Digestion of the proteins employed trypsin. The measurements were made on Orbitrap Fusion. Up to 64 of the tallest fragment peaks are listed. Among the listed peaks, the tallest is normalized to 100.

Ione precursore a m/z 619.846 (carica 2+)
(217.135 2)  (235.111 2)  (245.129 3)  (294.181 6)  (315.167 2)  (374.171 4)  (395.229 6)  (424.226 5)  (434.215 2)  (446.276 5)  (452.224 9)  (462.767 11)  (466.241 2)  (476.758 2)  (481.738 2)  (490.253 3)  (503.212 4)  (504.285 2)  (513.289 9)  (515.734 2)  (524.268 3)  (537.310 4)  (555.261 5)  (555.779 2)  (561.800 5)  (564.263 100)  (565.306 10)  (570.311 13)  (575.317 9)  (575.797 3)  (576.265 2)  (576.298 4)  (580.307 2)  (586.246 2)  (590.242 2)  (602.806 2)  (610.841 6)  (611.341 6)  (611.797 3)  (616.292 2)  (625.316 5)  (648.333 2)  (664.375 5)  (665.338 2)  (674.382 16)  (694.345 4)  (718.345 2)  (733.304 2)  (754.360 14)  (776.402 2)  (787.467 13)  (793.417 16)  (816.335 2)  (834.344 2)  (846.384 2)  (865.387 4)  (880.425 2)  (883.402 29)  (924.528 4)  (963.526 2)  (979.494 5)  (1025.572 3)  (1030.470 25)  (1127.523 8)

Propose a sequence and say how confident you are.
VNTHIVEWLK
Reliability: high, 99%
Next best: none close

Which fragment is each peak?
b3 (315.17); a4 (424.23); b4-H2O (434.22); y3 (446.28); b4 (452.22); y7^2+ (462.77); int NTHI (466.24); b8-NH3^2+ (481.74); b8^2+ (490.25); y8-H2O^2+ (504.29); y8^2+ (513.29); a5 (537.31); y9-NH3^2+ (561.80); b5 (565.31); y9^2+ (570.31); y4 (575.32); p-H2O^2+ (610.84); p-H2O^2+ M+1 (611.34); b6 (664.38); y5 (674.38); y6 (787.47); b7 (793.42); y7 (924.53); b8 (979.49); y8 (1025.57)
Likely also present: LPFEETETFK, charge 2, m/z 620.81; its peaks: y2 (294.18); y3 (395.23); y4 (524.27); b5 (616.29); y5 (625.32); y6 (754.36); b7 (846.38); y7 (883.40); y8 (1030.47); y9 (1127.52)